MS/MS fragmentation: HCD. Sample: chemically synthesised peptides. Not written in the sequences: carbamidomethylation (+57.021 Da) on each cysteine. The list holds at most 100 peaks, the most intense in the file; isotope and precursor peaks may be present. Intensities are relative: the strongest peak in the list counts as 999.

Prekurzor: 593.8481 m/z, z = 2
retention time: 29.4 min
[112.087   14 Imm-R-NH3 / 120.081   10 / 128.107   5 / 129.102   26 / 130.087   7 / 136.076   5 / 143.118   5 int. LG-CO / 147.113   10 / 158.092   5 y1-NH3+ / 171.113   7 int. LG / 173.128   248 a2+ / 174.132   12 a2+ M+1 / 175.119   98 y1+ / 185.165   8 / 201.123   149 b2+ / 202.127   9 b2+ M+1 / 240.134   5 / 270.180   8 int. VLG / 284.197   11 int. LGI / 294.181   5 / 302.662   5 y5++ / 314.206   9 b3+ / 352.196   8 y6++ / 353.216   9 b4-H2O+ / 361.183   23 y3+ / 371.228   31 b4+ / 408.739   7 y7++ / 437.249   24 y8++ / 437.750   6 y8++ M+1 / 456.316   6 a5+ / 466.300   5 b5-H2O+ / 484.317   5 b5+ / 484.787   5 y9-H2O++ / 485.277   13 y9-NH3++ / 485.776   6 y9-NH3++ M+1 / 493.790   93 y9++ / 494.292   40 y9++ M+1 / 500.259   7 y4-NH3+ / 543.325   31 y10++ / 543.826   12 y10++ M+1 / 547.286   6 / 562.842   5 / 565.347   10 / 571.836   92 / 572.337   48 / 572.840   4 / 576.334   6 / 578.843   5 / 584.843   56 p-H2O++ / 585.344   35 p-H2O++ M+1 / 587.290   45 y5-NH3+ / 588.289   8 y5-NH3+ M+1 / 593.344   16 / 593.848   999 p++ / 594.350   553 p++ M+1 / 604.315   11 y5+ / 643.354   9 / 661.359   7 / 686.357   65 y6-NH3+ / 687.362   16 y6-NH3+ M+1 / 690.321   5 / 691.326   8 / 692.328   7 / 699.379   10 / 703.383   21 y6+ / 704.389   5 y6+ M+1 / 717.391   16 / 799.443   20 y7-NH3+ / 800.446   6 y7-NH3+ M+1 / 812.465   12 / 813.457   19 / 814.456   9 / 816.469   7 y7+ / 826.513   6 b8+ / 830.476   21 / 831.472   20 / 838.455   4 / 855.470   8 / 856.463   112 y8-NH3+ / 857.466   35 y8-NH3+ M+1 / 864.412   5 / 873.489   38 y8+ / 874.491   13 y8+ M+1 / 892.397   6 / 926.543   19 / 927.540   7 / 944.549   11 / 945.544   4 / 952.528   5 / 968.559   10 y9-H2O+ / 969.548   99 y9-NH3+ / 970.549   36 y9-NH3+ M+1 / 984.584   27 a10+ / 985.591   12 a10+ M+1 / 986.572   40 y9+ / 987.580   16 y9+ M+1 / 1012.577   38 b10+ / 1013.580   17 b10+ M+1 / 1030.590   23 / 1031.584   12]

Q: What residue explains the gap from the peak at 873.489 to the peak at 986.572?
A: For a gap of 113.083, the match is leucine or isoleucine (L/I), with residue mass 113.084.

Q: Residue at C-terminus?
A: Arginine, symbol R.

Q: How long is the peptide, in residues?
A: Length: 11 residues.

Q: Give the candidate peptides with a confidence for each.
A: TVLGIVSRGER
Probability: 0.99

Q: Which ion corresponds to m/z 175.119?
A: At m/z 175.119 the ion is y1+, which denotes the last residue (R), charge 1+.